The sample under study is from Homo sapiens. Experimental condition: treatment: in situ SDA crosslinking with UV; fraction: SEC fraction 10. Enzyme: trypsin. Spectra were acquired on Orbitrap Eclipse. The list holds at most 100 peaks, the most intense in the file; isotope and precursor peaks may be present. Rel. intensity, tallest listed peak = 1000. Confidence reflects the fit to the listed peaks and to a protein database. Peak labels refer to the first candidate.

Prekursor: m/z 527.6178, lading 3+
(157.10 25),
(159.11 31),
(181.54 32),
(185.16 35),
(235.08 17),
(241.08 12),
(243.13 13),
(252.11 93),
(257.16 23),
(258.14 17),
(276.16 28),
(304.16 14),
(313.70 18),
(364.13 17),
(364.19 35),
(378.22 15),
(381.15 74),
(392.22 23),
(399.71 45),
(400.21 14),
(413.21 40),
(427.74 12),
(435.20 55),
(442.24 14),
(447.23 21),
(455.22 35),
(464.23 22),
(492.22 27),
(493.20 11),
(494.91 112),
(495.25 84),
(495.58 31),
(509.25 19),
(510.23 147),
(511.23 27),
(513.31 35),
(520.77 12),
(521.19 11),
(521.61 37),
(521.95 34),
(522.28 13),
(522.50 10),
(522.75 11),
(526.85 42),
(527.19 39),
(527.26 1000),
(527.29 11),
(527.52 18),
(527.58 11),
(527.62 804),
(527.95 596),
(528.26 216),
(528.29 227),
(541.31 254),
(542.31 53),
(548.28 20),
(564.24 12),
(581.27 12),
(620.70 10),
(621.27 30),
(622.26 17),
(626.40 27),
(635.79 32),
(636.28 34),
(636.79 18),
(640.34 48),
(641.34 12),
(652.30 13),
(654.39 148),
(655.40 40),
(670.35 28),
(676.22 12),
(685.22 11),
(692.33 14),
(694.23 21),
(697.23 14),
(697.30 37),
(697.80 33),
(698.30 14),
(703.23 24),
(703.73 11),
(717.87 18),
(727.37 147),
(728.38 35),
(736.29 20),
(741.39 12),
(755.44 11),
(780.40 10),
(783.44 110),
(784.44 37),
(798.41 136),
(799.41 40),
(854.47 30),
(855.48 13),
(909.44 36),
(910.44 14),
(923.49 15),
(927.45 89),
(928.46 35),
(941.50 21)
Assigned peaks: [(276.16, "y2 +EK"), (413.21, "y3 +H"), (640.34, "y5 +IN"), (727.37, "y6 +S"), (364.19, "y6 2+"), (798.41, "y7 +A"), (399.71, "y7 2+"), (927.45, "y8 +E"), (464.23, "y8 2+"), (520.77, "y9 2+ +I"), (442.24, "b4"), (541.31, "b5 +V"), (654.39, "b6 +I"), (783.44, "b7 +E"), (392.22, "b7 2+"), (854.47, "b8 +A"), (427.74, "b8 2+"), (941.50, "b9 +S"), (717.87, "b13 2+"), (258.14, "y2-H2O"), (509.25, "y4-H2O"), (510.23, "y4-NH3"), (780.40, "y7-H2O"), (909.44, "y8-H2O"), (455.22, "y8-H2O 2+"), (923.49, "b9-H2O"), (513.31, "a5"), (626.40, "a6"), (755.44, "a7"), (521.61, "prec-H2O 3+"), (527.62, "prec 3+"), (157.10, "int. GV"), (243.13, "int. IE"), (252.11, "int. NH"), (381.15, "int. NHE"), (400.21, "y7 2+ 13C"), (511.23, "y4-NH3 13C"), (521.95, "prec-H2O 3+ 13C"), (522.28, "prec-H2O 3+ 13C2"), (527.95, "prec 3+ 13C"), (528.29, "prec 3+ 13C2"), (542.31, "b5 13C"), (641.34, "y5 13C"), (655.40, "b6 13C"), (728.38, "y6 13C"), (784.44, "b7 13C"), (799.41, "y7 13C"), (855.48, "b8 13C"), (910.44, "y8-H2O 13C"), (928.46, "y8 13C")]
Match: IRDGVIEASINHEK - firm
Chemical formula: C67H113N21O23
Monoisotopic mass: 1579.8318 Da
Matched intensity: 62%
Organism: Homo sapiens
Cleavage: one end was not made by the enzyme
Order not shown by the fragments: I1-G4, I10-N11